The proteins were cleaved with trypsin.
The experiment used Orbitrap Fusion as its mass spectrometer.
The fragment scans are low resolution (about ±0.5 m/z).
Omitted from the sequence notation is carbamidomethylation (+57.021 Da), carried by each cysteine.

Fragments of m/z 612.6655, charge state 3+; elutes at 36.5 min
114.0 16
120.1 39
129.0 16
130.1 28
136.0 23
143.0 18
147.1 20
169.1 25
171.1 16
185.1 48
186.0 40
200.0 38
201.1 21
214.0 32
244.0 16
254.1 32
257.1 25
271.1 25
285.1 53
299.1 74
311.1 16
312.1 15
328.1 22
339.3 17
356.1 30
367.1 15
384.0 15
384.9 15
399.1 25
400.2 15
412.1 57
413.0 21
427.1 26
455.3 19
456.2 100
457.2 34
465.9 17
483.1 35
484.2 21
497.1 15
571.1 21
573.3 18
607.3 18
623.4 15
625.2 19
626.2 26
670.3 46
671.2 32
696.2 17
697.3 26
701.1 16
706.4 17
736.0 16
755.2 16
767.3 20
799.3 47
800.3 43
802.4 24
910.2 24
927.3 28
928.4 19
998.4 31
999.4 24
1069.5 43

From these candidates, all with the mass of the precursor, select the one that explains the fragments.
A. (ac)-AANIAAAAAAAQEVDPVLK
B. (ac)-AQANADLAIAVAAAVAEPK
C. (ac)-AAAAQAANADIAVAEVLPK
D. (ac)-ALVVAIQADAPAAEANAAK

Answer: A
Per candidate, the matched b and y ions number 17 for A, 6 for B, 7 for C and 5 for D.

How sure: 99%
Fragment annotation: 114.0 [b_1+], 129.0 [y_1-H2O+], 147.1 [y_1+], 185.1 [b_2+], 271.1 [a_3+], 299.1 [b_3+], 412.1 [b_4+], 413.0 [b_4+ isotope], 456.2 [y_4+], 457.2 [y_4+ isotope], 483.1 [b_5+], 571.1 [y_5+ or y_11++], 625.2 [b_7+], 670.3 [y_6+], 696.2 [b_8+], 767.3 [b_9+], 799.3 [y_7+], 927.3 [y_8+], 928.4 [y_8+ isotope], 998.4 [y_9+], 999.4 [y_9+ isotope], 1069.5 [y_10+]